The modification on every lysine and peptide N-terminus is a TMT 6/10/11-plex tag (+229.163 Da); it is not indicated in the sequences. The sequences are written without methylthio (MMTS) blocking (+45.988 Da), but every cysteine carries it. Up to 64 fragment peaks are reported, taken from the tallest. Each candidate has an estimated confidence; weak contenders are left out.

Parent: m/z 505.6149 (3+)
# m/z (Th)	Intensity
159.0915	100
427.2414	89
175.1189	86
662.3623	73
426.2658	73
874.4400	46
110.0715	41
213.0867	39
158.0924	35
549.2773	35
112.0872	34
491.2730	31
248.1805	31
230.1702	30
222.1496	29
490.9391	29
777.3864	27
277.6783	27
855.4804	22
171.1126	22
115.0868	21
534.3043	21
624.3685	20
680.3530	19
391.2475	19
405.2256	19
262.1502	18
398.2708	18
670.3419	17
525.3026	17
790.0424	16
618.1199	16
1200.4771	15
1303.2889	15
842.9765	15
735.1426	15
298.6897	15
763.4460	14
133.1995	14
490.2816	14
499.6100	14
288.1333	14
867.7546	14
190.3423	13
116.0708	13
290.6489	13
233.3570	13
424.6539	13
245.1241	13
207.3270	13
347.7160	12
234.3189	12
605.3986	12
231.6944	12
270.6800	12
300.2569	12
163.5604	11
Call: GRPTPDITWSR 0.99
Modifications: only the fixed ones | Calculated monoisotopic mass: 1513.8204 Da | Precursor error: +1.6 ppm | Source protein: Titin (Q28733) | Residues: 5982-5992 | Residues whose order the peaks leave open: G1-R2, P3-T4
Peak assignments: Imm-R-NH3 (112.0872) | y1-NH3 (158.0924) | Imm-W (159.0915) | y1 (175.1189) | int(PD) (213.0867) | b2^2 (222.1496) | intact tag (230.1702) | y2-NH3 (245.1241) | y2 (262.1502) | int(TW) (288.1333) | b2-NH3 (426.2658) | b6^2 (427.2414) | precursor-H2O^3 (499.6100) | b8-H2O^2 (525.3026) | b8^2 (534.3043) | y4 (549.2773) | b4-NH3 (624.3685) | y5 (662.3623) | y6 (777.3864) | y7 (874.4400)

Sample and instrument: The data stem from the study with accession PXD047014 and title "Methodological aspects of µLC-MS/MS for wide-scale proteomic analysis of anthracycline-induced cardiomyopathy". The specimen is from Oryctolagus cuniculus. The sample: strain: New Zealand White; material: left ventricular myocardium; tmt channels: daunorubicin-treated and saline control, 3 animals each. Proteolysis: trypsin. MS/MS on Q Exactive, fragmentation by HCD.